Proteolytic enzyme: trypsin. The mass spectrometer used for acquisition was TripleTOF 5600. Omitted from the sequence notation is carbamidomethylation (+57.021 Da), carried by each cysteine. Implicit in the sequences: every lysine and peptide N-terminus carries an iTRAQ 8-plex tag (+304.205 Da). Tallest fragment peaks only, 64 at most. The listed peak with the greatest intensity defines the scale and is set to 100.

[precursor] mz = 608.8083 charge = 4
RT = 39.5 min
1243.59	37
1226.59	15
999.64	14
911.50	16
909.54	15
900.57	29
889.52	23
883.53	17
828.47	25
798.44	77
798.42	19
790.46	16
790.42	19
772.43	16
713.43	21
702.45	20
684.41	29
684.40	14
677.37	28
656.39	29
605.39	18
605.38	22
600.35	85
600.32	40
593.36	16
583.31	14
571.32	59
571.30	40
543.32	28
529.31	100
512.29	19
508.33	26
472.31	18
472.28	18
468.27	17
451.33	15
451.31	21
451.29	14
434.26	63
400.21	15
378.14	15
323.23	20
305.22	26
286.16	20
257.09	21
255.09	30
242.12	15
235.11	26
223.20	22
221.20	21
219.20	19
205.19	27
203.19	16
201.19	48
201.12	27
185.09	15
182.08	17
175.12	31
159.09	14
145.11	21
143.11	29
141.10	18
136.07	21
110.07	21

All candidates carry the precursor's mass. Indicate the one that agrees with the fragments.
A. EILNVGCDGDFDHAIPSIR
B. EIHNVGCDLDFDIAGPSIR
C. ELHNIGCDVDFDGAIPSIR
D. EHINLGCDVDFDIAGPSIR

D, that is, EHINLGCDVDFDIAGPSIR. A count of matched b and y ions gives 3 for A, 9 for B, 8 for C and 12 for D.

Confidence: confident
Assigned peaks:
m/z 110.07: imm(H)
m/z 175.12: y1
m/z 185.09: int PS
m/z 201.12: int SI
m/z 242.12: int GPS
m/z 286.16: b2²⁺
m/z 434.26: b1
m/z 472.28: y4
m/z 512.29: y5-NH3
m/z 529.31: y5
m/z 543.32: a2
m/z 571.32: b2
m/z 583.31: y6-NH3
m/z 600.35: y6
m/z 656.39: a3
m/z 684.40: b3
m/z 713.43: y7
m/z 798.44: b4
m/z 828.47: y8
m/z 1226.59: b8-NH3
m/z 1243.59: b8